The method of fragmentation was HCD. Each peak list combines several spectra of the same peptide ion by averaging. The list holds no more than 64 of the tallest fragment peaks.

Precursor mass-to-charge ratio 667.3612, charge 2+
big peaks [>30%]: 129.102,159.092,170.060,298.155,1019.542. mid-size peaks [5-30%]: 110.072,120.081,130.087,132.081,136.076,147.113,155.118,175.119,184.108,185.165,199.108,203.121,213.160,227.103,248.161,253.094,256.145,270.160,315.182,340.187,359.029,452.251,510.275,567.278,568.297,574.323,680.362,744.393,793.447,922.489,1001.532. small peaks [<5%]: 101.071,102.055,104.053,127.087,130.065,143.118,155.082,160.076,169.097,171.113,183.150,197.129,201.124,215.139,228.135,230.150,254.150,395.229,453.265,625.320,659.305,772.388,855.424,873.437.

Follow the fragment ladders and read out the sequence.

With a charge of 2+, the precursor at m/z 667.3612 amounts to 1332.708 Da as a neutral molecule.

Series: y; read from: C-terminus; start: water plus a proton (19.018):
y1 147.113: +128.095 = K
y2 248.161: +101.048 = T
y3 395.229: +147.068 = F
y4 452.251: +57.022 = G
y5 567.278: +115.027 = D
y6 680.362: +113.084 = L/I
y7 793.447: +113.085 = L/I
y8 922.489: +129.042 = E
y9 1019.542: +97.053 = P
Interval from the last y ion to the full peptide (MH+): 314.17 = perhaps K + W (order unknown)

Partial sequence: [gap 314.17]PELLDGFTK. Read L as L or I.

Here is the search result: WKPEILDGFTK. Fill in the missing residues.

Gap 314.17 -> WK (314.174)
Peptide mass: 1332.708 Da (calculated).

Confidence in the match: very high, 99%
What each peak is: 102.055 (imm(E)) | 120.081 (imm(F)) | 129.102 (y1-H2O) | 130.087 (y1-NH3) | 147.113 (y1) | 159.092 (imm(W)) | 199.108 (PE-CO internal) | 227.103 (PE internal) | 230.150 (y2-H2O) | 248.161 (y2) | 298.155 (b2-NH3) | 315.182 (b2) | 340.187 (PEI internal) | 395.229 (y3) | 452.251 (y4) | 453.265 (PEIL internal) | 510.275 (y9^2+) | 567.278 (y5) | 568.297 (PEILD internal) | 574.323 (y10^2+) | 625.320 (PEILDG internal) | 680.362 (y6) | 793.447 (y7) | 922.489 (y8) | 1001.532 (y9-H2O) | 1019.542 (y9)